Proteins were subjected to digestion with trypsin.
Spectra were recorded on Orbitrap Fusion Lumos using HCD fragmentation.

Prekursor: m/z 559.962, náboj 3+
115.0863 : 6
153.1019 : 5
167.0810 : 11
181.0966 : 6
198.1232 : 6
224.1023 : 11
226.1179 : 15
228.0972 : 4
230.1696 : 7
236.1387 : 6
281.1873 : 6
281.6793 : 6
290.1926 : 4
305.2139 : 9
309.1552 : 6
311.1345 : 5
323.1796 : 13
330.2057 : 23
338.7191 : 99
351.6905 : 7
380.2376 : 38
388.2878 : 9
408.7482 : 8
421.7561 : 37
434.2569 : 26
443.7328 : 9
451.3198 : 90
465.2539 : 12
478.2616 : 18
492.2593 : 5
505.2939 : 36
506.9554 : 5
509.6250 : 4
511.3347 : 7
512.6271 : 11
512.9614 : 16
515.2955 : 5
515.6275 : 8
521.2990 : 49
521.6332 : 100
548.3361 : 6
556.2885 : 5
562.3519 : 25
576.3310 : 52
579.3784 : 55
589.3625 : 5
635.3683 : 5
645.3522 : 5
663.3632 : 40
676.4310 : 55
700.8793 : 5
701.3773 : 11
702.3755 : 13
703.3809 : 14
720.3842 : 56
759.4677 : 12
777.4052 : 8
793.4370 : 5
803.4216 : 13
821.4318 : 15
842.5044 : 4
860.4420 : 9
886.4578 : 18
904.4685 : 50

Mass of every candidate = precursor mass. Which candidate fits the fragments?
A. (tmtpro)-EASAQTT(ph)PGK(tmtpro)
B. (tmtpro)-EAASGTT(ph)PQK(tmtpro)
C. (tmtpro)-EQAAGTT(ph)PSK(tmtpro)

(tmtpro)-EAASGTT(ph)PQK(tmtpro), labeled B.

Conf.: 0.99
Identified fragments:
* 451.3198 = y1
* 579.3784 = y2
* 290.1926 = y2++
* 676.4310 = y3
* 338.7191 = y3++
* 434.2569 = b1
* 505.2939 = b2
* 576.3310 = b3
* 663.3632 = b4
* 720.3842 = b5
* 821.4318 = b6
* 562.3519 = y2-NH3
* 281.6793 = y2-NH3++
* 330.2057 = y3-NH3++
* 759.4677 = y4-H3PO4
* 380.2376 = y4-H3PO4++
* 645.3522 = b4-H2O
* 702.3755 = b5-H2O
* 803.4216 = b6-H2O
* 904.4685 = b7-H3PO4
* 548.3361 = a3
* 635.3683 = a4
* 793.4370 = a6
* 198.1232 = int PQ-CO
* 226.1179 = int PQ
* 305.2139 = cleaved tag